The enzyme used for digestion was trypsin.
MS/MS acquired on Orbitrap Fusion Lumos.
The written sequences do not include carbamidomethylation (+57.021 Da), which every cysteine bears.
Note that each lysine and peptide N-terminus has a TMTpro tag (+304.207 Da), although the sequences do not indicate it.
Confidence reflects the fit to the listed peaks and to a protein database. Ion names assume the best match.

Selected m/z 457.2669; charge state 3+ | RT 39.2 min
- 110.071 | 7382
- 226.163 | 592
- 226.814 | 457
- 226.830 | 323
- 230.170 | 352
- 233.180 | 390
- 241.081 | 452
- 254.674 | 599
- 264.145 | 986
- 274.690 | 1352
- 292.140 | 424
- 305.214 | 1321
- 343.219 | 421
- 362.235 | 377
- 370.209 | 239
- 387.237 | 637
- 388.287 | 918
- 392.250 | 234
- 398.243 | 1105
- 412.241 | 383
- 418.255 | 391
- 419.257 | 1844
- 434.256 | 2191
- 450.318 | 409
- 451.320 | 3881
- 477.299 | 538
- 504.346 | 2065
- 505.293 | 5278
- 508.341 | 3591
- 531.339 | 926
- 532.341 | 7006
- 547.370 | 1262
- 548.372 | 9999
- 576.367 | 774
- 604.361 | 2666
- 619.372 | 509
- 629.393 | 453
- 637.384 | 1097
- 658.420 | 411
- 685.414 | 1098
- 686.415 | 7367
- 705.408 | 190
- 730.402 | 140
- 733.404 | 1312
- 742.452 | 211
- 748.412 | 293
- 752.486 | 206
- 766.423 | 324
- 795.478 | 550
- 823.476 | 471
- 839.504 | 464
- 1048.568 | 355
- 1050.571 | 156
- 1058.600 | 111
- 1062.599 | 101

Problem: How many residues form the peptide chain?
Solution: 7 amino acid residues.

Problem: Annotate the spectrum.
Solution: y1 +K at 451.320, y1^2+ at 226.163, y2 +G at 508.341, y2^2+ at 254.674, y3 +E at 637.384, y4 +E at 766.423, b1 +E at 434.256, b2 +A at 505.293, b3 +V at 604.361, b4 +E at 733.404, y3-H2O at 619.372, y4-H2O at 748.412, a2 at 477.299, a3 at 576.367, a4 at 705.408, cleaved tag at 305.214

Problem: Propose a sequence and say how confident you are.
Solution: EAVEEGK [firm, 98%]
Likely interfering peptide: GGLPGHPK (3+), giving b2 at 419.257, b3 at 532.341, y2 at 548.372, b4 at 629.393, b5 at 686.415, y4 at 742.452, b6 at 823.476, y5 at 839.504